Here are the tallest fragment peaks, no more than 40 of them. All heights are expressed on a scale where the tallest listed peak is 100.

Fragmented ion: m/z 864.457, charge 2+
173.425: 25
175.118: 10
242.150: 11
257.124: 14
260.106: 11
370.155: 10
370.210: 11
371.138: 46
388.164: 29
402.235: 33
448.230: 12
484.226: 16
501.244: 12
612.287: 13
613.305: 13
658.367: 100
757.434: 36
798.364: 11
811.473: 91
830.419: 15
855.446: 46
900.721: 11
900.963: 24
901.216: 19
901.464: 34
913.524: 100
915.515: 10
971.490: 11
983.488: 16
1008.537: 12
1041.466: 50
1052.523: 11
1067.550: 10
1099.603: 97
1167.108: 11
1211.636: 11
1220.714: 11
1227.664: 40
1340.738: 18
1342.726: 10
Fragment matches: 175.118 -> y1, 242.150 -> internal QL, 260.106 -> b2, 370.155 -> b3-H2O, 370.210 -> internal QLQ, 371.138 -> b3-NH3, 388.164 -> b3, 448.230 -> y3, 484.226 -> b4-NH3, 501.244 -> b4, 612.287 -> b5-NH3, 658.367 -> y5, 757.434 -> y6, 798.364 -> b6-NH3, 855.446 -> prec-H2O 2+, 913.524 -> y8, 1052.523 -> b9-H2O, 1099.603 -> y9, 1227.664 -> y10, 1340.738 -> y11
ID: QMQLQWGVVPIWSR (confidence 99%)
Formula: C80H122N22O19S
Share of listed intensity explained: 60%
Bonds covered: 9 of 13
Measured neutral mass: 1726.899 Da
Residues whose order the peaks leave open: Q1-M2, G7-V8, P10-I11, W12-S13

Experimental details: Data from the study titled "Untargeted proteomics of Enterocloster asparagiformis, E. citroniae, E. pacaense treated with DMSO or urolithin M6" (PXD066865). Recorded for this sample: material: cell lysate; treatment: vehicle (DMSO); time: 4 h. The proteins underwent trypsin digestion. Instrument: Orbitrap Fusion.